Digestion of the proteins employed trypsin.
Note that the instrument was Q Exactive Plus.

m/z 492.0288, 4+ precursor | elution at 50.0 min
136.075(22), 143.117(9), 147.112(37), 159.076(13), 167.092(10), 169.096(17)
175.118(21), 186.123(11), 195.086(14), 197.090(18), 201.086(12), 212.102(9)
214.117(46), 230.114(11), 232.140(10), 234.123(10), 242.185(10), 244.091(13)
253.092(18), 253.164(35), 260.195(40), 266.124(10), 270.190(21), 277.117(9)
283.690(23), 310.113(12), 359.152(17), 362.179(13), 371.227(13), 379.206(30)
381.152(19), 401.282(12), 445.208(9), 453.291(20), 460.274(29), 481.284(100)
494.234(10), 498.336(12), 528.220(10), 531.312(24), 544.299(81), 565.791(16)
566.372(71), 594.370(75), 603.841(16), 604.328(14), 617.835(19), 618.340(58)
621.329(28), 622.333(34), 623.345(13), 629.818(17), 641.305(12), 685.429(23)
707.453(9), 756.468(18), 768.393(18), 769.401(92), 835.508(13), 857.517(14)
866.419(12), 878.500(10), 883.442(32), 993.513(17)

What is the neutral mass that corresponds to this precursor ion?
Neutral mass: 1964.086 Da; formula: (m/z − 1.00728) × 4.

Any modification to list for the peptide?
No, there is none to report.

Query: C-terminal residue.
K (lysine).

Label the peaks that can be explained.
147.11: y1; 159.08: int(SA); 167.09: int(GH-CO); 175.12: b3-H2O++; 195.09: int(GH); 201.09: int(AE); 212.10: int(PGG); 230.11: int(SAA); 232.14: b5-H2O++; 242.19: y2-H2O; 253.09: int(HD); 253.16: b2-NH3; 260.20: y2; 266.12: int(AGH); 270.19: b2; 310.11: int(GHD); 359.15: int(SAAE); 371.23: y3-H2O; 379.21: int(LAGH); 381.15: int(AGHD); 453.29: a5; 460.27: y4; 481.28: b5; 531.31: y5; 544.30: b11++; 565.79: y10++; 566.37: a6; 594.37: b6; 617.84: b12++; 618.34: y6; 629.82: y12++; 707.45: b7; 835.51: b9; 878.50: y8; 993.51: y9

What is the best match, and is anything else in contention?
LRPGGILAGHDFLSAAEIK (confidence 99%)

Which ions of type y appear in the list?
y1, y2, y4, y5, y6, y8, y9, y10 and y12.

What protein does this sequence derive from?
Methyltransferase (PTTT1_LOCUS54342, A0A8J9SJD4), residues 198 to 216.

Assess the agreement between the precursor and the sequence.
m/z calculated: 492.0284. Resulting error: +0.9 ppm.

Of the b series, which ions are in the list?
b2, b5, b6, b7, b9, b11 and b12.